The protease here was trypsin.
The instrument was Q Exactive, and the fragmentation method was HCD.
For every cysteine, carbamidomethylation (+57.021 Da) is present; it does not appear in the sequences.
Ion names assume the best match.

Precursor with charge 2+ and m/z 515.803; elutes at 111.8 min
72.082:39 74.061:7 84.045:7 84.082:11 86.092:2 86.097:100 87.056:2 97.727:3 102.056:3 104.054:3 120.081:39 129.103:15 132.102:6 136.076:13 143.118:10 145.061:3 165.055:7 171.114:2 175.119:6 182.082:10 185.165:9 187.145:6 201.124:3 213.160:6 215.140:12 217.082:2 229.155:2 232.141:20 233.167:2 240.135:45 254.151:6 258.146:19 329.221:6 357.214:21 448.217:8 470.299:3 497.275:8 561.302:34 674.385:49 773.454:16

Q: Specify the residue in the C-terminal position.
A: Arginine, written R.

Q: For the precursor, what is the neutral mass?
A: Subtract 1.00728 from the m/z and multiply the result by 2: 1029.591 Da.

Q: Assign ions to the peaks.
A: y1 +R 175.119 | y2 +G 232.141 | y4 +TD 448.217 | y5 +I 561.302 | y6 +I 674.385 | y7 +V 773.454 | b1 +[+43.0058]-T 145.061 | b2 +L 258.146 | b3 +V 357.214 | b4 +I 470.299 | b2-H2O 240.135 | a3 329.221 | int. LV-CO 185.165 | int. IT-CO 187.145 | int. LV 213.160 | int. IT 215.140 | int. TD 217.082 | imm(V) 72.082 | imm(T) 74.061 | imm(L/I) 86.097

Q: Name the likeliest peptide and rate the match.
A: [+43.0058]-TLVIITDGR
Conf.: high, 90%

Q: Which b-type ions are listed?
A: b1, b2, b3 and b4.

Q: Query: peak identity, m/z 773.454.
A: Ion: y7. m/z: 773.454. Corresponds to the last 7 residues (VIITDGR), charge 1+.

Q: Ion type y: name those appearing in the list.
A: y1, y2, y4, y5, y6 and y7.